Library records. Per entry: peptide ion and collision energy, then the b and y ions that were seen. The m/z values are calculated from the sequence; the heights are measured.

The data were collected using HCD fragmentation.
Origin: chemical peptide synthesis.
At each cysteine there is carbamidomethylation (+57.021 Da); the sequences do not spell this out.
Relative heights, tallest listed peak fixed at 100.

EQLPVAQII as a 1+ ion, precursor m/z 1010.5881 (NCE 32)
132.102[11%] [y1]
245.186[20%] [y2]
258.108[100%] [b2]
371.193[50%] [b3]
373.245[10%] [y3]
444.282[7%] [y4]
468.245[9%] [b4]
567.314[13%] [b5]
638.351[35%] [b6]
640.403[68%] [y6]
753.487[10%] [y7]
766.409[27%] [b7]

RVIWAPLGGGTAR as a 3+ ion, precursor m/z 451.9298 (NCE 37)
174.106[1%] [y3^2]
175.119[13%] [y1]
246.156[3%] [y2]
256.177[4%] [b2]
278.174[2%] [b4^2]
313.692[1%] [b5^2]
347.204[2%] [y3]
362.219[1%] [b6^2]
364.706[3%] [y8^2]
369.261[12%] [b3]
404.225[6%] [y4]
461.247[13%] [y5]
518.268[100%] [y6]
555.340[28%] [b4]
626.377[92%] [b5]
631.352[35%] [y7]
723.430[1%] [b6]
728.405[17%] [y8]
799.442[1%] [y9]
836.514[1%] [b7]

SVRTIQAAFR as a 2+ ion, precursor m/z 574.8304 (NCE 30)
175.119[100%] [y1]
187.108[26%] [b2]
343.203[27%] [b6^2]
343.209[27%] [b3]
378.722[12%] [b7^2]
464.262[11%] [y4]
481.780[10%] [y8^2]
592.320[34%] [y5]
685.399[14%] [b6]
705.404[28%] [y6]
756.436[12%] [b7]
806.452[68%] [y7]
827.473[54%] [b8]
974.542[45%] [b9]

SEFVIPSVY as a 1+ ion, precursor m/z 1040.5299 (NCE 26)
182.081[1%] [y1]
217.082[2%] [b2]
281.150[5%] [y2]
364.150[22%] [b3]
368.182[2%] [y3]
463.219[60%] [b4]
465.234[100%] [y4]
576.303[24%] [b5]
578.318[11%] [y5]
673.356[2%] [b6]
677.387[1%] [y6]
760.388[1%] [b7]
824.455[1%] [y7]
859.456[6%] [b8]

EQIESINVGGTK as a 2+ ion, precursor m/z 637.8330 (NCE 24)
147.113[2%] [y1]
248.160[2%] [y2]
258.108[60%] [b2]
305.182[6%] [y3]
344.703[1%] [y7^2]
362.203[31%] [y4]
371.193[13%] [b3]
388.219[1%] [y8^2]
452.740[2%] [y9^2]
461.272[10%] [y5]
500.235[5%] [b4]
509.282[19%] [y10^2]
573.312[3%] [y11^2]
575.315[50%] [y6]
587.267[2%] [b5]
688.399[30%] [y7]
700.351[1%] [b6]
775.431[93%] [y8]
814.394[1%] [b7]
904.473[100%] [y9]
913.463[1%] [b8]
1017.557[68%] [y10]

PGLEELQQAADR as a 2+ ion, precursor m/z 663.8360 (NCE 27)
155.081[82%] [b2]
175.119[46%] [y1]
268.166[73%] [b3]
290.146[17%] [y2]
361.183[36%] [y3]
397.208[58%] [b4]
432.220[43%] [y4]
526.251[49%] [b5]
560.279[68%] [y5]
615.310[8%] [y11^2]
639.335[44%] [b6]
688.337[95%] [y6]
767.393[28%] [b7]
801.421[87%] [y7]
895.452[22%] [b8]
930.464[100%] [y8]
1059.506[88%] [y9]
1152.553[17%] [b11]
1172.591[29%] [y10]
1229.612[53%] [y11]